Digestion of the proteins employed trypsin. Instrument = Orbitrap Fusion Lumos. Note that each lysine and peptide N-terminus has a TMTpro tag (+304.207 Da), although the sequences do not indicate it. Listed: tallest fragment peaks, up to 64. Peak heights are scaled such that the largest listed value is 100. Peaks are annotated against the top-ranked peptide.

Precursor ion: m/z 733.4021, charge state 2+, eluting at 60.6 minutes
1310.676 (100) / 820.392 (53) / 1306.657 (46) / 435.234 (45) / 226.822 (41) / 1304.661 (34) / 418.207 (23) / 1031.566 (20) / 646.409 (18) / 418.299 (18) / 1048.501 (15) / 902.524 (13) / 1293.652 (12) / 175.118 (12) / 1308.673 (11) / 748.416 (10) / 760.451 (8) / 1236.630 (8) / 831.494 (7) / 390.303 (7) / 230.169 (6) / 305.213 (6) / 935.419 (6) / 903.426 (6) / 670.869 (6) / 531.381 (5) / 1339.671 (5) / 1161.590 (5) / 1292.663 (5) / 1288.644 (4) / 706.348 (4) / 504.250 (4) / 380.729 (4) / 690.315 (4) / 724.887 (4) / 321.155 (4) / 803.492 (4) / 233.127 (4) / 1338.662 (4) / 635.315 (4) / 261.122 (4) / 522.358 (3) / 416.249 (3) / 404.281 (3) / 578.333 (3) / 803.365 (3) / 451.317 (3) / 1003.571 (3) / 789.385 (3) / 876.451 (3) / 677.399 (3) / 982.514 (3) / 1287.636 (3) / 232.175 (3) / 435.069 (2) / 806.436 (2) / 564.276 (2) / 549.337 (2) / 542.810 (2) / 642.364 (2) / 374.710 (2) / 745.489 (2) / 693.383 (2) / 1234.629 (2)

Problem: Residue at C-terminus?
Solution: Arginine, i.e. R.

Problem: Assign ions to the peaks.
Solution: y1 at 175.118; y3 at 435.234; y4 at 564.276; y5 at 635.315; y6 at 706.348; y7 at 820.392; y8 at 935.419; y9 at 1048.501; b1 at 418.299; b2 at 531.381; b3 at 646.409; b4 at 760.451; b5 at 831.494; b6 at 902.524; b7 at 1031.566; y2-NH3 at 321.155; y3-NH3 at 418.207; y7-NH3 at 803.365; a1 at 390.303; a5 at 803.492; a7 at 1003.571; precursor-NH3²⁺ at 724.887; int(PY-CO) at 233.127; int(PY) at 261.122; whole tag at 305.213

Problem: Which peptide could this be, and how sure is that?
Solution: LLDNAAEPYR
How sure: 99%
Probable second peptide in the scan: M(+15.99)IQEQTMLNVADNSGAR, charge 3, m/z 733.37; its peaks: y5 at 504.250; y7 at 690.315; y8 at 789.385; y9 at 903.426